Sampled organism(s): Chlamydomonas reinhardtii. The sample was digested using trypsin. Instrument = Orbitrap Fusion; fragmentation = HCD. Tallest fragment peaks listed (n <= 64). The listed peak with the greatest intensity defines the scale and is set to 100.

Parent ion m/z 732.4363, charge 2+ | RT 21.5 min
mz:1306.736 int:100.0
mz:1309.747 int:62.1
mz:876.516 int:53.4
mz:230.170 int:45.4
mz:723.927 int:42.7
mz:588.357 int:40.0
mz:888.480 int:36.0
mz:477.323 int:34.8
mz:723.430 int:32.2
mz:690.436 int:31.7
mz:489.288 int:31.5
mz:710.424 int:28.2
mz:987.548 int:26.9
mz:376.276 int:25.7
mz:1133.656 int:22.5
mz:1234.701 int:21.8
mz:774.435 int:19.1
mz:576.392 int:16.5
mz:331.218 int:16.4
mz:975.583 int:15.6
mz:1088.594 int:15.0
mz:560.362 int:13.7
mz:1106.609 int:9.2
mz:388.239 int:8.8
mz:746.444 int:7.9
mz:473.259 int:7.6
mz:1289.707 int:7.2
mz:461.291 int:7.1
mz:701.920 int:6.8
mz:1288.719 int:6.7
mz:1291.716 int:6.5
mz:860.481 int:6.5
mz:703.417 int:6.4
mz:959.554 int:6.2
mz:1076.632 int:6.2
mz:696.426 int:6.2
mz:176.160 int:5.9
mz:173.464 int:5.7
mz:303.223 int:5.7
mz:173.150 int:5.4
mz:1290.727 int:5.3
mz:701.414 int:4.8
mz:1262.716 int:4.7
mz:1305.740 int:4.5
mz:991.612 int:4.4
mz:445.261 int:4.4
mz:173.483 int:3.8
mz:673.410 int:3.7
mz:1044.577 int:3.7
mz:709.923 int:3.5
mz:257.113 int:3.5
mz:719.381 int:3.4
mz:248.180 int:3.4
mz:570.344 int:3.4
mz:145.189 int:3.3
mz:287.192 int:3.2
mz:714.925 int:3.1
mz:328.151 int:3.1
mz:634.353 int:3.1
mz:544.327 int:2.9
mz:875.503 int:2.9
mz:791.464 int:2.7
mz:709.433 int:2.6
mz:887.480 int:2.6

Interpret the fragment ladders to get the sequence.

Neutral mass 1462.858 Da (precursor m/z 732.4363, 2+).

Here is the y series, read from the C-terminus and starting from water plus a proton (19.018):
y1 376.276: +357.258 = K(+229.16)
y2 477.323: +101.047 = T
y3 576.392: +99.069 = V
y4 690.436: +114.044 = N
y5 876.516: +186.080 = W
y6 975.583: +99.067 = V
y7 1076.632: +101.049 = T
y8 1133.656: +57.024 = G
MH+ - last y ion: 330.21 = T with the terminal +229.16

b series, read from the N-terminus, beginning at a proton (1.007):
b1 331.218: +330.211 = T with the terminal +229.16
b2 388.239: +57.021 = G
b3 489.288: +101.049 = T
b4 588.357: +99.069 = V
b5 774.435: +186.078 = W
b6 888.480: +114.045 = N
b7 987.548: +99.068 = V
b8 1088.594: +101.046 = T
The gap from the last b ion to the whole peptide (MH+, less water) is 357.26, which corresponds to K(+229.16)

Result: [TMT6plex]-TGTVWNVTK[TMT6plex], 1462.855 Da (calculated).

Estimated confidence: 99%
Annotation: 876.52 [y_5], 230.17 [whole tag], 723.93 [precursor-NH3++], 588.36 [b_4], 888.48 [b_6], 477.32 [y_2], 723.43 [precursor-H2O++], 690.44 [y_4], 489.29 [b_3], 987.55 [b_7], 376.28 [y_1], 1133.66 [y_8], 774.44 [b_5], 576.39 [y_3], 331.22 [b_1], 975.58 [y_6], 1088.59 [b_8], 560.36 [a_4], 388.24 [b_2], 746.44 [a_5], 461.29 [a_3], 860.48 [a_6], 959.55 [a_7], 1076.63 [y_7], 303.22 [a_1], 673.41 [y_4-NH3], 570.34 [b_4-H2O]